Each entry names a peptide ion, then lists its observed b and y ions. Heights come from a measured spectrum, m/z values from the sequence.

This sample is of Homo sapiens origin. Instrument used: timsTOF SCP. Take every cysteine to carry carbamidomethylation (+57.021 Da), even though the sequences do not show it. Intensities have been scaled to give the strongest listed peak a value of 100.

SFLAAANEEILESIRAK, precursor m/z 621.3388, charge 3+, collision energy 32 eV
218.15 47 y_2
235.11 48 b_2
348.19 50 b_3
374.25 49 y_3
419.23 24 b_4
487.34 61 y_4
574.37 32 y_5
651.36 51 y_11^2
686.88 42 y_12^2
703.41 35 y_6
722.39 27 y_13^2
757.91 100 y_14^2
814.45 39 y_15^2
816.49 51 y_7
858.45 24 b_16^2
929.58 39 y_8
1058.62 13 y_9

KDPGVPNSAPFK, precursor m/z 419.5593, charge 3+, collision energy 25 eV
244.13 35 b_2
294.18 44 y_2
341.18 50 b_3
380.70 61 y_7^2
391.23 100 y_3
398.20 16 b_4
430.24 38 y_8^2
462.27 30 y_4
497.27 70 b_5
549.30 34 y_5
594.32 19 b_6
663.35 42 y_6
708.37 50 b_7
760.40 37 y_7
795.40 30 b_8
859.47 18 y_8

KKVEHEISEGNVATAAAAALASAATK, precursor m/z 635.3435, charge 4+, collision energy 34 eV
319.20 59 y_3
331.20 71 y_7^2
356.27 40 b_3
376.21 46 b_6^2
390.23 48 y_4
432.75 64 b_7^2
477.27 63 y_5
485.31 39 b_4
540.79 43 b_9^2
548.30 67 y_6
569.30 72 b_10^2
622.37 55 b_5
626.32 49 b_11^2
644.37 40 y_15^2
661.39 53 y_7
675.85 61 b_12^2
711.37 53 b_13^2
732.43 100 y_8
761.90 47 b_14^2
797.42 29 b_15^2
803.46 30 y_9
832.93 53 b_16^2
864.49 17 b_7
868.45 28 b_17^2
874.50 55 y_10
903.97 35 b_18^2
939.49 27 b_19^2
945.54 27 y_11
951.53 32 b_8
1016.57 18 y_12

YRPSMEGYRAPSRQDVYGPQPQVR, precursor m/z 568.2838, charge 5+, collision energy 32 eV
274.19 50 y_2
318.15 45 b_5^2
320.17 34 b_2
362.71 34 y_6^2
382.67 37 b_6^2
402.25 29 y_3
411.18 40 b_7^2
499.30 100 y_4
504.26 24 b_4
627.36 21 y_5
635.30 15 b_5
724.41 16 y_6
764.34 28 b_6
765.39 16 y_13^2
776.38 26 b_13^2
781.43 32 y_7
821.36 12 b_7
897.92 38 b_15^2
947.45 19 b_16^2

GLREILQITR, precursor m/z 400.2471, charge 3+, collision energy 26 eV
327.21 53 b_3
389.25 100 y_3
456.26 97 b_4
517.31 85 y_4
569.34 91 b_5
682.42 99 b_6

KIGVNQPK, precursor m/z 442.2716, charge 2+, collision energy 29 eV
242.19 9 b_2
244.17 12 y_2
372.22 15 y_3
398.28 13 b_4
486.27 11 y_4
512.32 15 b_5
585.34 16 y_5
640.38 16 b_6
642.36 100 y_6
737.43 3 b_7
755.44 26 y_7

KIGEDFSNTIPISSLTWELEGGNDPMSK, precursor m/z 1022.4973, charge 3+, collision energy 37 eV
234.14 68 y_2
365.19 48 y_3
462.24 100 y_4
496.74 57 b_9^2
553.28 96 b_10^2
577.27 32 y_5
588.76 41 y_11^2
601.81 47 b_11^2
658.35 53 b_12^2
681.80 34 y_12^2
691.31 61 y_6
732.33 48 y_13^2
748.33 45 y_7
801.92 36 b_15^2
805.35 69 y_8
852.45 12 b_16^2
891.42 42 b_8
934.39 35 y_9
945.49 64 b_17^2
980.97 39 y_18^2
992.47 11 b_9
1010.01 66 b_18^2
1047.48 34 y_10
1105.55 48 b_10
1131.07 24 b_20^2
1176.52 39 y_11
1302.63 56 b_24^2
1576.73 22 y_14

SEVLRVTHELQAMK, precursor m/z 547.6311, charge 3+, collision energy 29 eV
217.08 82 b_2
349.19 38 y_3
428.72 68 y_7^2
429.23 44 b_4
461.76 65 b_8^2
477.25 50 y_4
479.24 25 y_8^2
526.28 61 b_9^2
582.82 58 b_10^2
590.33 28 y_5
606.83 11 y_10^2
646.85 62 b_11^2
663.37 69 y_11^2
682.37 77 b_12^2
684.40 13 b_6
712.91 88 y_12^2
719.38 62 y_6
777.43 100 y_13^2
785.45 58 b_7
856.43 34 y_7
922.51 28 b_8

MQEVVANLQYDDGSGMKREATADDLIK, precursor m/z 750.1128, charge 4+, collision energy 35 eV
260.11 82 b_2
389.15 75 b_3
488.22 100 b_4
587.29 64 b_5
658.32 42 b_6
695.87 73 y_12^2
767.90 40 y_14^2
772.37 13 b_7
775.42 37 y_7
796.41 70 y_15^2
853.92 63 y_16^2
885.45 64 b_8
911.44 68 y_17^2
992.97 54 y_18^2
1057.00 53 y_19^2
1198.05 92 b_22^2
1206.08 42 y_22^2